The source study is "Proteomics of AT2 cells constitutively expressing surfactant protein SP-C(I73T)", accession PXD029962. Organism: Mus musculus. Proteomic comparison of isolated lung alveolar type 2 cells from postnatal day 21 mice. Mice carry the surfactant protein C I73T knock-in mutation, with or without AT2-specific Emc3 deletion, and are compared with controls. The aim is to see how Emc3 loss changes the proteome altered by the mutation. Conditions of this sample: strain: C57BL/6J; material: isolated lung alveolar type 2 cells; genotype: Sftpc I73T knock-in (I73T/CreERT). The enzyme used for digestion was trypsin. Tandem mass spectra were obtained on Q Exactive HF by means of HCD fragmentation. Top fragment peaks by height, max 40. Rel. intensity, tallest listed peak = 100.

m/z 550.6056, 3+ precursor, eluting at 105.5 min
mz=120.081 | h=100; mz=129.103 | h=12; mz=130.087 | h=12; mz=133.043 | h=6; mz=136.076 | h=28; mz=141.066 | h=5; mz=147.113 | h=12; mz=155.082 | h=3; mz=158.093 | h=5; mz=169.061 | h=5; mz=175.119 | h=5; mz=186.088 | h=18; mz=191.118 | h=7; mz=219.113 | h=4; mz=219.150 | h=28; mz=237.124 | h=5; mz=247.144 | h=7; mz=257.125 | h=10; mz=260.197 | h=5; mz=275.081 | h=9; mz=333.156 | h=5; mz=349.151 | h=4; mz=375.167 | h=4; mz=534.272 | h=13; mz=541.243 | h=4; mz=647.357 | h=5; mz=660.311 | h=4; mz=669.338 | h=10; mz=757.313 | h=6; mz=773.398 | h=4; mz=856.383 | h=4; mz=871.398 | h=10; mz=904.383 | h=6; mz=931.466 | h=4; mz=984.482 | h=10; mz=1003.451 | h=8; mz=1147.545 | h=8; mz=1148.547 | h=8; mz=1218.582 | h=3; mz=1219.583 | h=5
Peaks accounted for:
- 147.113: y1
- 260.197: y2
- 534.272: y5
- 647.357: y6
- 871.398: y8
- 984.482: y9
- 1147.545: y10
- 1218.582: y11
- 247.144: b2
- 1003.451: b9
- 129.103: y1-H2O
- 130.087: y1-NH3
- 219.150: a2
- 158.093: int AN-CO
- 186.088: int AN
- 191.118: int FA-CO
- 219.113: int FA
- 257.125: int ANA
- 275.081: int GGC[Carbamidomethyl]
- 333.156: int FAN
- 349.151: int NAY
- 120.081: immonium F
- 133.043: immonium C(cam)
- 136.076: immonium Y
- 1148.547: y10 M+1
- 1219.583: y11 M+1
Putative peptide: VFANAYLSDLGGC[Carbamidomethyl]IK + a sodium ion in place of a proton (+21.982 Da) (site open)
Confidence in the match: good, 90%
Species: Mus musculus
Neutral mass: 1648.795 Da